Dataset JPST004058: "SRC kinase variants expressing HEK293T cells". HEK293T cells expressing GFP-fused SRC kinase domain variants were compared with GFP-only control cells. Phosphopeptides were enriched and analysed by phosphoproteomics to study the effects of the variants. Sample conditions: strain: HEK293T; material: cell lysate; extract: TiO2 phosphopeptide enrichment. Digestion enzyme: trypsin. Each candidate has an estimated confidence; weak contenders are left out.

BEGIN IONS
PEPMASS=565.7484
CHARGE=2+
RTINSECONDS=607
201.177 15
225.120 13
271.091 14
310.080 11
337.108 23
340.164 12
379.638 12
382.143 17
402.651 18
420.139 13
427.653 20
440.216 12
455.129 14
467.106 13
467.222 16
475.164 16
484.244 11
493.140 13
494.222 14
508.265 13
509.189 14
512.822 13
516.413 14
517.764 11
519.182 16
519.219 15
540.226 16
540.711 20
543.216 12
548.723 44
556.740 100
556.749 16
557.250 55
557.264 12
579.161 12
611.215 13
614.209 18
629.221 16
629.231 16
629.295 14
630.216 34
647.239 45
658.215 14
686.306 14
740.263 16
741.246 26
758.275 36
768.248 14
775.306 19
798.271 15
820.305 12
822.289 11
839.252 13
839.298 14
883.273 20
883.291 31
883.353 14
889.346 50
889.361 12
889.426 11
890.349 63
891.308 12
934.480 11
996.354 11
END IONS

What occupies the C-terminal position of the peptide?
The residue is lysine (K).

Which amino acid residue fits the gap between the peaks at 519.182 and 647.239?
Gap 128.057: glutamine (Q), residue mass 128.059.

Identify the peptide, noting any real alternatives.
QLNQQY[+79.9663]EK
Match probability: 0.99

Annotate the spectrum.
y3+ +Y[+79.9663]EK at 519.182; y4+ +Q at 647.239; y5+ +Q at 775.306; y6+ +N at 889.346; b4+ at 484.244; y4-H2O+ at 629.231; y4-NH3+ at 630.216; y5-NH3+ at 758.275; y5-NH3++ at 379.638; b2-NH3+ at 225.120; b4-NH3+ at 467.222; precursor-H2O++ at 556.740

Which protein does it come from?
Origin recognition complex subunit 2 (ORC2, Q13416), residues 289 to 296.